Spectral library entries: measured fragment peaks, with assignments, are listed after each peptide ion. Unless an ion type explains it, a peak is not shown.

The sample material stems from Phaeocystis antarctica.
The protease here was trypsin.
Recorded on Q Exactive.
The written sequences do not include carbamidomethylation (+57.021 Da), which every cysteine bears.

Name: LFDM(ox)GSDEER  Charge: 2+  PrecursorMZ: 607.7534
84.045	21	immonium E-H2O
86.097	100	immonium L/I
102.055	17	immonium E
120.081	88	immonium F
175.119	53	y1
233.164	59	a2
261.159	11	b2
304.161	15	y2
376.186	11	b3
692.282	37	y6
775.314	14	y7-CH4SO
839.316	13	y7
890.344	33	y8-CH4SO
954.341	19	y8
Confidence: 99%